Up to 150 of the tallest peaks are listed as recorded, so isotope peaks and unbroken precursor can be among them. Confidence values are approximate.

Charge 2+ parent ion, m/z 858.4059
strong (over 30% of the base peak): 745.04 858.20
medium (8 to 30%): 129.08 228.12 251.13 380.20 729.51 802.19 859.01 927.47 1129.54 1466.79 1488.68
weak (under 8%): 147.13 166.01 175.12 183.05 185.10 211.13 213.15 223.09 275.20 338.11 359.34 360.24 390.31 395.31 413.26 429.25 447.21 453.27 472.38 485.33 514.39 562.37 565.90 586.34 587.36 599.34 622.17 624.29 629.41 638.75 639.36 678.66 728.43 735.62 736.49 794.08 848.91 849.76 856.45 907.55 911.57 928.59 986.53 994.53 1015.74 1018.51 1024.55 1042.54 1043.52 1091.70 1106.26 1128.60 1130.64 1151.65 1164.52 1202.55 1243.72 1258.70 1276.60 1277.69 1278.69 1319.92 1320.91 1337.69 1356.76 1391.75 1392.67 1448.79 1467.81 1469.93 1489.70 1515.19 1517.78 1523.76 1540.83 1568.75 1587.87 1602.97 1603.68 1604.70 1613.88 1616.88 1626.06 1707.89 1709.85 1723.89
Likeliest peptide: LNPDFSDAKENFYR
Estimated confidence: 0.99
Could also be: -
Modified residues: none; Error: +1.3 ppm; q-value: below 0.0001; Source protein: Protein arginine N-methyltransferase 9 (PRMT9, Q6P2P2); Protein positions: 130-143
Identified fragments: y1 175.12, y2 338.11, y3 485.33, y4 599.34, y5 728.43, y7 927.47, y8 1042.54, y9 1129.54, y10 1276.60, y10^2 638.75, y11 1391.75, y12 1488.68, y12^2 745.04, y13^2 802.19, b2 228.12, y8-18 1024.55, y10-18 1258.70, b2-17 211.13, b13-18 1523.76, y7 iso1 928.59, y8 iso1 1043.52, y9 iso1 1130.64, y10 iso1 1277.69, y12 iso1 1489.70

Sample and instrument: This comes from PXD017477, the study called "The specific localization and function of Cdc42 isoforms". Taxonomy: Homo sapiens. Protease: trypsin. Instrument used: Orbitrap Fusion. Fragmentation used: HCD. Fragment m/z values are accurate only to about 0.5.